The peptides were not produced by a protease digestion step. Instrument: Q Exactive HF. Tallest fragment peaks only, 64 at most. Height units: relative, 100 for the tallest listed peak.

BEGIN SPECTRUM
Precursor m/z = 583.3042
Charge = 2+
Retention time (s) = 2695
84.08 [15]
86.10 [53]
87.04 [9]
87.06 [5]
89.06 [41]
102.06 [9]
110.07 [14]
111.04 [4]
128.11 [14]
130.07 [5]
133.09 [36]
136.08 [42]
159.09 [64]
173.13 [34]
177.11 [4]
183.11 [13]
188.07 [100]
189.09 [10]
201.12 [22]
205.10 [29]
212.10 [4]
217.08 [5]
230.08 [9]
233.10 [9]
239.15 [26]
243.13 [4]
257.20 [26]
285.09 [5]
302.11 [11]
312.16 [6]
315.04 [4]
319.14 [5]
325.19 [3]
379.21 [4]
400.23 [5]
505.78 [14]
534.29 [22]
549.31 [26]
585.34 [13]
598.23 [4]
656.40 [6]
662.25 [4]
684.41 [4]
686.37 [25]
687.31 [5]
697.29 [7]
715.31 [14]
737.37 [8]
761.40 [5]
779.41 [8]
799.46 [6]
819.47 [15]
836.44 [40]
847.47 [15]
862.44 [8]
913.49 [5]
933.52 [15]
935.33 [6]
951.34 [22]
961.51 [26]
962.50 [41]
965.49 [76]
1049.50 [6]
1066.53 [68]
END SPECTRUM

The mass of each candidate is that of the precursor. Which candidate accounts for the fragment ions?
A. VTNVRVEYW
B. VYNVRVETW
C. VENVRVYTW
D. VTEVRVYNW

Answer: D

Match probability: 99%
Ion assignments: immonium N (87.06), immonium E (102.06), immonium Y (136.08), immonium W (159.09), a2 (173.13), b2-H2O (183.11), b2 (201.12), y1 (205.10), y2-NH3 (302.11), b3-H2O (312.16), y2 (319.14), b5 (585.34), b6 (684.41), y5 (737.37), a7 (819.47), y6 (836.44), b7 (847.47), a8 (933.52), b8 (961.51), y7 (965.49), y8-NH3 (1049.50), y8 (1066.53)